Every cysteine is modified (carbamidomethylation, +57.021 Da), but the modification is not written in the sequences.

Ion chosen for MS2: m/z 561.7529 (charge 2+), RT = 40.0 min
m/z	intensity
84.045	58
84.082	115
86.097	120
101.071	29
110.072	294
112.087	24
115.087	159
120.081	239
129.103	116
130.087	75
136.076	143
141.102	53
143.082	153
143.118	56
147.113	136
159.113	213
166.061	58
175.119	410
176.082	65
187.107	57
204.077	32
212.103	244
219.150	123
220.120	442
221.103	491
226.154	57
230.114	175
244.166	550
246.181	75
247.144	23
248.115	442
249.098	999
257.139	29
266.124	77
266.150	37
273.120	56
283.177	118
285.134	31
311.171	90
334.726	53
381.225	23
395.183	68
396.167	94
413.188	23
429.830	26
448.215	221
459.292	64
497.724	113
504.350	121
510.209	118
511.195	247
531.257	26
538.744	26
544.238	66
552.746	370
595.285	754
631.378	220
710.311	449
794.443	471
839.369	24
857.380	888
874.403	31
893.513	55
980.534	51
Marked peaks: 175.119 y1 +R | 448.215 y4 +GTD | 595.285 y5 +F | 710.311 y6 +D | 857.380 y7 +F | 497.724 y8++ +H | 266.124 b2 +QH | 273.120 y2-NH3 | 839.369 y7-H2O | 248.115 b2-H2O | 249.098 b2-NH3 | 395.183 b3-H2O | 396.167 b3-NH3 | 510.209 b4-H2O | 511.195 b4-NH3 | 101.071 a1 | 552.746 p-H2O++ | 257.139 int HF-CO | 285.134 int HF | 84.045 immonium Q-NH3 | 110.072 immonium H | 112.087 immonium R-NH3 | 120.081 immonium F
Best hit: QHFDFGTDR [99%]
Error: +2.0 ppm; Backbone bonds with an ion: 6 of 8; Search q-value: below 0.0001; From protein: Apolipophorins (apolpp, Q9V496); Residues: 2005-2013

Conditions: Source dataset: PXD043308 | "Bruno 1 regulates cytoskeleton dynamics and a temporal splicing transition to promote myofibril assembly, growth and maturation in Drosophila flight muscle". In terms of species, the sample is from Drosophila melanogaster. The sample: material: flight muscle. Digestion: trypsin. Instrument: Q Exactive HF (fragmentation by HCD).